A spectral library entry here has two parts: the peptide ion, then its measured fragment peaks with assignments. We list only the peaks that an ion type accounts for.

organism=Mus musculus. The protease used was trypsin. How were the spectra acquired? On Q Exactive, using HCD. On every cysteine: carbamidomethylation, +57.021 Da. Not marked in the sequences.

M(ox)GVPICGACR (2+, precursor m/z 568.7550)
141.065  5 b2-CH4SO
175.119  5 y1
205.064  19 b2
240.135  11 b3-CH4SO
276.138  7 a3
286.123  3 b3-H2O
304.133  37 b3
417.193  4 y7(2+)
463.210  5 y4
623.241  10 y5
736.323  3 y6
816.350  3 y7-NH3
833.376  100 y7
Match confidence: high

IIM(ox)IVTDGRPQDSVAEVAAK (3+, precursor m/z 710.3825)
130.086  15 y1-NH3
147.112  26 y1
199.180  61 a2
218.150  17 y2
227.176  42 b2
233.131  34 internal-IM(ox)-CO
261.126  28 internal-IM(ox)
289.188  17 y3
374.210  90 b3
388.256  11 y4
487.295  11 b4
664.352  54 y13(2+)
721.868  20 b13(2+)
772.389  82 y15(2+)
774.440  17 y8
821.927  100 y16(2+)
878.471  92 y17(2+)
919.988  48 y18-CH4SO(2+)
951.983  50 y18(2+)
Match confidence: high

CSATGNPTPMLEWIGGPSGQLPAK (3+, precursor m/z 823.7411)
130.086  6 y1-NH3
147.114  11 y1
159.092  100 imm. W
171.113  6 internal-IG
229.101  13 internal-PM
243.134  6 internal-LE
301.097  6 b3-H2O
315.204  43 y3
319.108  9 b3
342.186  10 internal-PML
370.173  7 internal-TGNP
428.288  13 y4
471.230  21 internal-PMLE
540.284  5 internal-PTPML
573.210  6 b6-H2O
574.196  7 b6-NH3
591.220  11 b6
613.370  7 y6
657.310  6 internal-PMLEW
669.333  7 internal-PTPMLE
700.399  6 y7
771.305  8 b8-H2O
772.302  10 b8-NH3
789.320  19 b8
797.454  24 y8
854.475  24 y9
911.498  97 y10
1017.410  7 b10
1024.585  17 y11
1210.665  8 y12
1259.544  22 b12
Match confidence: high